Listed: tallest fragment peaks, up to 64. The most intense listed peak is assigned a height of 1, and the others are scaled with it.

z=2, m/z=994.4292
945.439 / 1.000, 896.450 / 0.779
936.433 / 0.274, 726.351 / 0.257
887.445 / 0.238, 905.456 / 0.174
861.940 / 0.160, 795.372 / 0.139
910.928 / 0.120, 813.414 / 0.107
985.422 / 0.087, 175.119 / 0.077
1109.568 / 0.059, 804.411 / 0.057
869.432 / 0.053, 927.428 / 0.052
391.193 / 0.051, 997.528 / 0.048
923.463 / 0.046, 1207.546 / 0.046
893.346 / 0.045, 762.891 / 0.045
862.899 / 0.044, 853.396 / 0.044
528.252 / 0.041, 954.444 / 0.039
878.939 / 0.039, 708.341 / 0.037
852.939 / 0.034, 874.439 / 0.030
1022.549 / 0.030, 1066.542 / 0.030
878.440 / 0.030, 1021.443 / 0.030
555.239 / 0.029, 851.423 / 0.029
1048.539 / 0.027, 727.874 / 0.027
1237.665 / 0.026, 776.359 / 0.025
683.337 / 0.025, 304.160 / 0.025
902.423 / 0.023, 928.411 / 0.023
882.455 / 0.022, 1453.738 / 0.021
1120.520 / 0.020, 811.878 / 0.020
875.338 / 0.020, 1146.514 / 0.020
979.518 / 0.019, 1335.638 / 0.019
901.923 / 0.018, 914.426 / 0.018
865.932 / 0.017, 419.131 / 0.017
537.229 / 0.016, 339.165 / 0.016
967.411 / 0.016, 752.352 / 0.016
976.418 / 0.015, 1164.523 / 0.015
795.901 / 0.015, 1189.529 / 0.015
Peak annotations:
mz,ion
175.119,y1 +R
304.160,y2 +E
391.193,y3 +S
528.252,y4 +H
726.351,y6 +PT
893.346,y7 +S(+79.97)
1021.443,y8 +K
1120.520,y9 +V
1207.546,y10 +S
1335.638,y11 +K
776.359,y13^2 +SE
811.878,y14^2 +A
910.928,y16^2 +PT
967.411,b9
708.341,y6-H2O
795.372,y7-H3PO4
875.338,y7-H2O
923.463,y8-H3PO4
1109.568,y10-H3PO4
1189.529,y10-H2O
1237.665,y11-H3PO4
1453.738,y13-H3PO4
762.891,y14-H3PO4^2
813.414,y15-H3PO4^2
853.396,y15-H2O^2
861.940,y16-H3PO4^2
901.923,y16-H2O^2
902.423,y16-NH3^2
339.165,b4-H3PO4
419.131,b4-H2O
555.239,b6-H3PO4
683.337,b7-H3PO4
869.432,b9-H3PO4
997.528,b10-H3PO4
1164.523,b11-H3PO4
945.439,prec-H3PO4^2
985.422,prec-H2O^2
Peptide: S(+79.97)PTASEKSVKS(+79.97)PTHSER
Certainty: firm, 98%
Matched intensity: 57%; Backbone bonds with an ion: 13 of 16; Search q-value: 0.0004; Source protein: Neurofilament protein (NF220, Q25388); Position in protein: 779-795; Neutral mass: 1986.844 Da; Residues whose order the peaks leave open: P2-T3, S5-E6, P12-T13

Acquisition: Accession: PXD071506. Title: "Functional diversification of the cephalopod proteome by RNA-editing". The study's record names Homo sapiens and Doryteuthis pealeii. Multi-protease digestion for abundance proteomics, phosphopeptide enrichment, and solvent-shift protein stability assays; LC-MS/MS on an Orbitrap Exploris 480. Enzyme used for proteolysis: trypsin. The measurements used Orbitrap Exploris 480 as the mass spectrometer and HCD for fragmentation.